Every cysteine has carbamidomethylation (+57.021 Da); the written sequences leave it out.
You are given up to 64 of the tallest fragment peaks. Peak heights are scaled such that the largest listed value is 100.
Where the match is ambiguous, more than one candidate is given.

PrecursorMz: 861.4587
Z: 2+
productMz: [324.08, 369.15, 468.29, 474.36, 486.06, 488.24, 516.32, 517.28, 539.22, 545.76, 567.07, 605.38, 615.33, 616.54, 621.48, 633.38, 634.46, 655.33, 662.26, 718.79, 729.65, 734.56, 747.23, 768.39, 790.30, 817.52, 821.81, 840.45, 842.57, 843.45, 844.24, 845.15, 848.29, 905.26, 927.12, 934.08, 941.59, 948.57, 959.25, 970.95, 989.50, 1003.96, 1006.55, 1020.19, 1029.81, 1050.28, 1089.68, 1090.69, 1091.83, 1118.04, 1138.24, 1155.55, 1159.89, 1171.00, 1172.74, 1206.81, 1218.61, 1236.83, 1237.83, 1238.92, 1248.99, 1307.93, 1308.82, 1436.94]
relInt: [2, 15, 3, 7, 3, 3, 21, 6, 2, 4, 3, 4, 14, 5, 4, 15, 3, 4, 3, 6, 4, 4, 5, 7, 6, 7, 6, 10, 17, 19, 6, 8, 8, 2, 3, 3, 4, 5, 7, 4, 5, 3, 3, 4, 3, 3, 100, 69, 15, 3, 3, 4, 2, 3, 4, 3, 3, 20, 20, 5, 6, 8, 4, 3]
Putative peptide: VSVEAFPEELFSVLR (prob. 0.99)
Chemical formula: C80H124N18O24 | Share of listed intensity explained: 48% | Measured neutral mass: 1720.903 Da | Stretches of unproven order: V1-V3, E4-A5, P7-E9, S12-R15
Assigned peaks: y4 = 474.36, y5 = 621.48, y6 = 734.56, y9 = 1089.68, y10 = 1236.83, y12 = 1436.94, b6 = 633.38, b5-H2O = 468.29, b6-H2O = 615.33, a6 = 605.38, b6+i = 634.46, y9+i = 1090.69, y10+i = 1237.83

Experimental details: Material from Populus tremula x Populus alba was analysed. Cleavage enzyme: trypsin. Data were collected on LTQ Orbitrap Velos. The fragment scans are low resolution (about ±0.5 m/z).